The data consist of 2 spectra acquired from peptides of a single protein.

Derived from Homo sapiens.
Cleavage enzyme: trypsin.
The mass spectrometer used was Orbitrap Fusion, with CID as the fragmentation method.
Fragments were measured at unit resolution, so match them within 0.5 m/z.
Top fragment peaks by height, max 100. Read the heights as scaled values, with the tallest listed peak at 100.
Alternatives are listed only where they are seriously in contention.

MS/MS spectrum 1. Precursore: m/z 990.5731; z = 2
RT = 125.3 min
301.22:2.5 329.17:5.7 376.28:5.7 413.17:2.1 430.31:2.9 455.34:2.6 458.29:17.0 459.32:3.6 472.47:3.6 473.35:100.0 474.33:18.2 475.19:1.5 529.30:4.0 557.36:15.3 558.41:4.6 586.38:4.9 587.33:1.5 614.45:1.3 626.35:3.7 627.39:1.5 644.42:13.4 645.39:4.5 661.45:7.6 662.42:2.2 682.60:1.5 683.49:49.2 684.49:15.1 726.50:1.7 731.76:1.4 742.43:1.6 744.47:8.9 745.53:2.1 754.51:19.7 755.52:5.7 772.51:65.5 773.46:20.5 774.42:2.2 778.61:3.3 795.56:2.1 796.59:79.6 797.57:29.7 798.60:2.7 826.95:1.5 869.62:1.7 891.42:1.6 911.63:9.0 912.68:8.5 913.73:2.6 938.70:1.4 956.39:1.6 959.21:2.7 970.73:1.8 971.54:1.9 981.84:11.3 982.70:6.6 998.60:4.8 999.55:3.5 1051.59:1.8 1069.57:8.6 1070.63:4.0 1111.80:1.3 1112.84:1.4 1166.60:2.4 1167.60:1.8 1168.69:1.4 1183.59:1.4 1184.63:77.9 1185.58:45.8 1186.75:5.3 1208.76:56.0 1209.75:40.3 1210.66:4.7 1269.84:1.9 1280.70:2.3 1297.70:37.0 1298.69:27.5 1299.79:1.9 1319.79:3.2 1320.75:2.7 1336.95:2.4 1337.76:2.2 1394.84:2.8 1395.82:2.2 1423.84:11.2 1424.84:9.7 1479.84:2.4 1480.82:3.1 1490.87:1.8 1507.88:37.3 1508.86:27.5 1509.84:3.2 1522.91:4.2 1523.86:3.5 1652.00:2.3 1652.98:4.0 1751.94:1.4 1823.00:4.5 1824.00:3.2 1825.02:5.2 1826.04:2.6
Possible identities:
1) [+229.1629]-VEVSQPEADLPLPK[+229.1629] - 0.99
Marked peaks:
* 473.35 = y2+
* 796.59 = y5+
* 1184.63 = b9+
* 772.51 = b5+
* 1208.76 = y9+
* 683.49 = y4+
* 1185.58 = b9+ 13C
* 1209.75 = y9+ 13C
* 1507.88 = b12+
* 1297.70 = b10+
* 797.57 = y5+ 13C
* 1508.86 = b12+ 13C
* 1298.69 = b10+ 13C
* 773.46 = b5+ 13C
* 754.51 = b5-H2O+
* 474.33 = y2+ 13C
* 458.29 = b2+
* 557.36 = b3+
* 684.49 = y4+ 13C
* 644.42 = b4+
* 981.84 = parent-H2O++
* 1423.84 = y11+
* 1424.84 = y11+ 13C
* 911.63 = y6+
* 744.47 = a5+
* 1069.57 = b8+
* 329.17 = b1+
* 376.28 = y1+
* 586.38 = y3+
* 998.60 = b7+
* 558.41 = b3+ 13C
* 645.39 = b4+ 13C
* 1522.91 = y12+
* 1070.63 = b8+ 13C
* 529.30 = a3+
* 626.35 = b4-H2O+
* 459.32 = b2+ 13C
* 1523.86 = y12+ 13C
* 999.55 = b7+ 13C
* 778.61 = y5-H2O+
* 1319.79 = y10-NH3+
* 430.31 = a2+
* 1394.84 = b11+
* 1320.75 = y10-NH3+ 13C
* 455.34 = y2-H2O+
* 301.22 = a1+
* 1479.84 = a12+
* 1166.60 = b9-H2O+
* 1336.95 = y10+
* 1280.70 = b10-NH3+
* 1652.00 = y13+
* 1337.76 = y10+ 13C
* 1395.82 = b11+ 13C
* 1051.59 = b8-H2O+
* 1490.87 = b12-NH3+
* 627.39 = b4-H2O+ 13C
* 587.33 = y3+ 13C

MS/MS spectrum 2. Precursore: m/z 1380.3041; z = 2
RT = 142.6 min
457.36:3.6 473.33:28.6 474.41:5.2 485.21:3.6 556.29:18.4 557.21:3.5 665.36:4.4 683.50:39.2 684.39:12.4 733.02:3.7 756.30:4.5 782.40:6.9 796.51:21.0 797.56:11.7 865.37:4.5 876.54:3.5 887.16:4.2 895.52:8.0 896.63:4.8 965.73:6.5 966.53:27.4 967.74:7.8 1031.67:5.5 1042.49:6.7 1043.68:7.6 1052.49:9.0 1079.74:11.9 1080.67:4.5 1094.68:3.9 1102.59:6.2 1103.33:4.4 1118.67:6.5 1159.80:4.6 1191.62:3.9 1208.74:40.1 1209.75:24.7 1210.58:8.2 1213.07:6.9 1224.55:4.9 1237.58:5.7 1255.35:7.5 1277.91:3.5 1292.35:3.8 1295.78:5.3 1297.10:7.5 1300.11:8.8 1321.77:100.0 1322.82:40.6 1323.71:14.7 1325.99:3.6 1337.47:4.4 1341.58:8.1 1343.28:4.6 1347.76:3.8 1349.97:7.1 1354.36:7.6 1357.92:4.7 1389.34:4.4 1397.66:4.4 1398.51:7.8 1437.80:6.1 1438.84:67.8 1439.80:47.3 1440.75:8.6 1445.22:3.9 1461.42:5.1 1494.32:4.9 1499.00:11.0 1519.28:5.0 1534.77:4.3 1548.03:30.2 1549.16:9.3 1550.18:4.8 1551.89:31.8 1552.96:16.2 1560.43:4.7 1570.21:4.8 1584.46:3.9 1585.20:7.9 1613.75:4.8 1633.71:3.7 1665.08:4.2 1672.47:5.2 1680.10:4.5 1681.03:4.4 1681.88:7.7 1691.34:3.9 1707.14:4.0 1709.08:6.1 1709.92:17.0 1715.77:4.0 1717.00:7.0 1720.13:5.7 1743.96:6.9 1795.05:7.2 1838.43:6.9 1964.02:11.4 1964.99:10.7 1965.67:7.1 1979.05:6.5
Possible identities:
1) [+229.1629]-AALAPELALEIPSGSQADIPLPK[+229.1629] - 0.99
Marked peaks:
* 1321.77 = b11+
* 1438.84 = y12+
* 1439.80 = y12+ 13C
* 1322.82 = b11+ 13C
* 1208.74 = b10+
* 683.50 = y4+
* 1551.89 = y13+
* 473.33 = y2+
* 966.53 = b8+
* 1209.75 = b10+ 13C
* 796.51 = y5+
* 556.29 = b4+
* 1552.96 = y13+ 13C
* 684.39 = y4+ 13C
* 1079.74 = b9+
* 797.56 = y5+ 13C
* 1964.02 = b18+
* 1964.99 = b18+ 13C
* 1341.58 = y11+
* 895.52 = b7+
* 782.40 = b6+
* 1102.59 = y19++
* 474.41 = y2+ 13C
* 896.63 = b7+ 13C
* 1080.67 = b9+ 13C
* 665.36 = y4-H2O+
* 457.36 = a3+
* 485.21 = b3+
* 557.21 = b4+ 13C

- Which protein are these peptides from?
  Protein AHNAK2 (AHNAK2, Q8IVF2).